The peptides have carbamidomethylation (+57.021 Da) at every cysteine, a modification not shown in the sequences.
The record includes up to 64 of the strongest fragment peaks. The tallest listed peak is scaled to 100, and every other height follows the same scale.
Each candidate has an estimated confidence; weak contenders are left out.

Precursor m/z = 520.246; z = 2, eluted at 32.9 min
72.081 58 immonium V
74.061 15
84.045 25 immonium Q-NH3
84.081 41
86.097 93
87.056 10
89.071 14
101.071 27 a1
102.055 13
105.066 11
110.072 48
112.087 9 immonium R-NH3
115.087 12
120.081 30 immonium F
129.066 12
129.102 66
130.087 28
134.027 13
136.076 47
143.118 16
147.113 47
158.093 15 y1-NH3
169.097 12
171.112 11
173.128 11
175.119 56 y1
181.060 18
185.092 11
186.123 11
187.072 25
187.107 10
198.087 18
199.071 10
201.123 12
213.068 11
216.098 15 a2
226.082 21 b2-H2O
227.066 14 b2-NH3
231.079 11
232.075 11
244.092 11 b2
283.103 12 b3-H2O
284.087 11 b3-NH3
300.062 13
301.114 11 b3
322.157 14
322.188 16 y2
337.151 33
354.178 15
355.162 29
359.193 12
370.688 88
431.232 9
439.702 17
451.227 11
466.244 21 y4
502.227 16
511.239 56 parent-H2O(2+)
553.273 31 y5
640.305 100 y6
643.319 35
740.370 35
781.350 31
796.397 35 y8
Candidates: {"QN(deam)GVSSGSFR": "confident"}
Formula: C42H66N14O17; Bonds covered: 7 of 9; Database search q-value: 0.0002; Source protein: DNA replication licensing factor MCM3 (mcm-3, Q9XVR7); Organism: Caenorhabditis elegans; Neutral mass: 1038.477 Da

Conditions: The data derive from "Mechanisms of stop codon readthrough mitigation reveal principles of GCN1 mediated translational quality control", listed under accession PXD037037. The study's record names Caenorhabditis elegans and Homo sapiens. Worm lysates were used for GFP-Trap or UV-crosslinked biotinylated-probe mRNA pull-down. Bound proteins were digested on-bead with the iST kit (trypsin) and measured label-free on a Q Exactive HF. The protease here was trypsin. Spectra from Q Exactive HF, fragmentation method HCD.